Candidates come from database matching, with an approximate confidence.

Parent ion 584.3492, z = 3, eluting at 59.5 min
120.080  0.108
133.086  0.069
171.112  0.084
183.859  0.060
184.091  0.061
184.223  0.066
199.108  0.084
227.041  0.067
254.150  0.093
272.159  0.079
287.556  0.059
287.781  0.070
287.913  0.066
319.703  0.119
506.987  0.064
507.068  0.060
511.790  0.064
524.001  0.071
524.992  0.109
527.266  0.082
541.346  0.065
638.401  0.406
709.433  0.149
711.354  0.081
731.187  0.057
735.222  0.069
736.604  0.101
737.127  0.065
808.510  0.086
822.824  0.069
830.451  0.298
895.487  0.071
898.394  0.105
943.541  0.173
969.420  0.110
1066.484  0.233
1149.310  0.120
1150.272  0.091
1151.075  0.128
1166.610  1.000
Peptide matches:
1. FVRGDGVVLVAPPLRVG 90%
PTMs: none; Chemical formula: C81H135N23O20; Precursor error: +0.2 ppm; Backbone bonds with an ion: 5 of 16; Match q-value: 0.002; Taxon: Homo sapiens; Precursor neutral mass: 1750.026 Da; Order not shown by the fragments: F1-V8, P13-G17
Peaks accounted for:
y5	541.346
y6	638.401
y6 2+	319.703
y7	709.433
y8	808.510
b8	830.451
b9	943.541
imm. F	120.080

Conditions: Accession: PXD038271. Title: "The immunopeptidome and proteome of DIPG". Species: Homo sapiens. Undigested sample; no protease applied.